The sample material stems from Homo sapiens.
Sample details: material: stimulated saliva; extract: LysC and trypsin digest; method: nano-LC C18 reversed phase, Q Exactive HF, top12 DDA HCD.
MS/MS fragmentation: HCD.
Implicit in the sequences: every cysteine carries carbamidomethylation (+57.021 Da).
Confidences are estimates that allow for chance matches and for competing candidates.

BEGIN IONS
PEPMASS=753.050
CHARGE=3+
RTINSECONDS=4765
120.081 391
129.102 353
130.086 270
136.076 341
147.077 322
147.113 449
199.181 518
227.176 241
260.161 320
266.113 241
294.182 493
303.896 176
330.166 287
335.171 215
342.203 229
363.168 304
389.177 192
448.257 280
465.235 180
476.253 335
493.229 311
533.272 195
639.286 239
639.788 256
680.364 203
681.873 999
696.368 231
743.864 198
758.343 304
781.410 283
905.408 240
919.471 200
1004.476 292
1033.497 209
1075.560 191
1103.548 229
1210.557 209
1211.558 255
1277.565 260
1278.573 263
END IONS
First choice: [Acetyl]-VDEVLRLLDEDHTGTVEFK - high, 90%
PTMs: acetylation on the N-terminus; Molecular formula: C99H157N25O35; Monoisotopic mass: 2256.1274 Da; Explained intensity: 37%; Organism: Homo sapiens; Precursor neutral mass: 2256.128 Da
Marked peaks:
294.182	y2
147.113	y1
120.081	imm F
129.102	y1-H2O
330.166	int. TVE
781.410	y7
130.086	y1-NH3
1278.573	y11 13C
1277.565	y11
639.788	y11++ 13C
639.286	y11++
342.203	int. EVL
1033.497	y9
680.364	y6
743.864	y13-NH3++